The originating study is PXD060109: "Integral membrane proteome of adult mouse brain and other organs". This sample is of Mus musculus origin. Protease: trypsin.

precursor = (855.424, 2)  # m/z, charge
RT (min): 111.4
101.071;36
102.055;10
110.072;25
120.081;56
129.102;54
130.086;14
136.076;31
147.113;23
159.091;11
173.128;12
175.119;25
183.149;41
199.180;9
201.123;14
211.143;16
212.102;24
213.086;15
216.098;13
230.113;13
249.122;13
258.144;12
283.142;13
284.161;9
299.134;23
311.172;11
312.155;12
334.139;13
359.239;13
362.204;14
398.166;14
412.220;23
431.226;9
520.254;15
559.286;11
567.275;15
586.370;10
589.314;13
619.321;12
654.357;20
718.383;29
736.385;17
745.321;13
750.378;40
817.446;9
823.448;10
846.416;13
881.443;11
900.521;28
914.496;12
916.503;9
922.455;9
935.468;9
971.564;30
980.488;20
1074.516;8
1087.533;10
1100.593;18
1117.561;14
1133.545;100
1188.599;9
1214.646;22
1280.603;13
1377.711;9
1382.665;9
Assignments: y1 +K at 147.11 | y5 at 589.31 | y6 +F at 736.39 | y8 +AD at 922.46 | y10 +PN at 1133.55 | y10²⁺ at 567.28 | y11 +F at 1280.60 | b2 +LS at 201.12 | y1-H2O at 129.10 | y1-NH3 at 130.09 | y2-H2O at 258.14 | y6-H2O at 718.38 | b3-H2O at 311.17 | b3-NH3 at 312.16 | b4-H2O at 412.22 | b5-H2O at 559.29 | a2 at 173.13 | precursor-H2O²⁺ at 846.42 | int PNA at 283.14 | int ADF at 334.14 | int PNAD at 398.17 | imm. Q at 101.07 | imm. E at 102.06 | imm. F at 120.08
Peptide: LSQTFPNADFAEIT[Formyl]K (90%)
Modifications: formylation on T14 | Matched intensity: 45% | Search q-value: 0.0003 | Source protein: Albumin (Alb, P07724) | Taxon: Mus musculus | Measured neutral mass: 1708.833 Da | Order not fixed by the main ion series: L1-S2, Q3-T4, P6-N7, A8-D9, A11-T14